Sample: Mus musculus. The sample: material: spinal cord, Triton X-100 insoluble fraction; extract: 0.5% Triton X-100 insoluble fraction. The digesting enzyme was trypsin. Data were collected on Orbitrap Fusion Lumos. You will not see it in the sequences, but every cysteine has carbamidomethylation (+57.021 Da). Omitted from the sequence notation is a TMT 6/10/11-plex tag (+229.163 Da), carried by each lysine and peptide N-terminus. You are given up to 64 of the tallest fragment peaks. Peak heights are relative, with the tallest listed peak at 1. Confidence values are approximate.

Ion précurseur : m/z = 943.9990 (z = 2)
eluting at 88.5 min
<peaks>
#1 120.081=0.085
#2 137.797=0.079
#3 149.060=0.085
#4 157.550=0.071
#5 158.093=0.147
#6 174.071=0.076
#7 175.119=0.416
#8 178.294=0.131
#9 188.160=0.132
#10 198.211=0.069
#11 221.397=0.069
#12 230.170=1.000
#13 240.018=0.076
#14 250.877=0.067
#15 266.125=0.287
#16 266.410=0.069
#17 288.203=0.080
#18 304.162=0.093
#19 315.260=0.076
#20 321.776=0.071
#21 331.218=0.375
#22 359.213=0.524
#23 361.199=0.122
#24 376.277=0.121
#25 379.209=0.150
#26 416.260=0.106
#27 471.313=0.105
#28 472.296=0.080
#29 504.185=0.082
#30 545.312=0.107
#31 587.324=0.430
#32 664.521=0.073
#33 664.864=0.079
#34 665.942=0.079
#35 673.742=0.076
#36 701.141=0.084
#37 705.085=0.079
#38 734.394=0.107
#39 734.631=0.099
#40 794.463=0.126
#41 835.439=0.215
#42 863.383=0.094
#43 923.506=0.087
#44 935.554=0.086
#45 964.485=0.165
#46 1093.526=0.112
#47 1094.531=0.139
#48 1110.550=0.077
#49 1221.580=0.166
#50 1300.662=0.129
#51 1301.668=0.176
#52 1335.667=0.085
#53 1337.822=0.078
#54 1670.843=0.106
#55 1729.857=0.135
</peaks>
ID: ELDFTEEQIHQIR, high
Calculated monoisotopic mass: 1885.9737 Da; Error: +5.2 ppm; Precursor neutral mass: 1885.983 Da; Order not fixed by the main ion series: I9-H10
Annotated peaks:
<peaks>
#1 120.081=0.085 imm. F
#2 137.797=0.079 n/a
#3 149.060=0.085 n/a
#4 157.550=0.071 n/a
#5 158.093=0.147 y1-NH3
#6 174.071=0.076 n/a
#7 175.119=0.416 y1
#8 178.294=0.131 n/a
#9 188.160=0.132 n/a
#10 198.211=0.069 n/a
#11 221.397=0.069 n/a
#12 230.170=1.000 cleaved tag
#13 240.018=0.076 n/a
#14 250.877=0.067 n/a
#15 266.125=0.287 int(HQ)
#16 266.410=0.069 n/a
#17 288.203=0.080 y2
#18 304.162=0.093 n/a
#19 315.260=0.076 n/a
#20 321.776=0.071 n/a
#21 331.218=0.375 a1
#22 359.213=0.524 b1
#23 361.199=0.122 n/a
#24 376.277=0.121 n/a
#25 379.209=0.150 int(QIH)
#26 416.260=0.106 y3
#27 471.313=0.105 n/a
#28 472.296=0.080 b2
#29 504.185=0.082 n/a
#30 545.312=0.107 n/a
#31 587.324=0.430 b3
#32 664.521=0.073 n/a
#33 664.864=0.079 n/a
#34 665.942=0.079 n/a
#35 673.742=0.076 n/a
#36 701.141=0.084 n/a
#37 705.085=0.079 n/a
#38 734.394=0.107 b4
#39 734.631=0.099 n/a
#40 794.463=0.126 y6
#41 835.439=0.215 b5
#42 863.383=0.094 n/a
#43 923.506=0.087 y7
#44 935.554=0.086 n/a
#45 964.485=0.165 b6
#46 1093.526=0.112 b7
#47 1094.531=0.139 b7 isotope
#48 1110.550=0.077 n/a
#49 1221.580=0.166 b8
#50 1300.662=0.129 y10
#51 1301.668=0.176 y10 isotope
#52 1335.667=0.085 n/a
#53 1337.822=0.078 n/a
#54 1670.843=0.106 n/a
#55 1729.857=0.135 n/a
</peaks>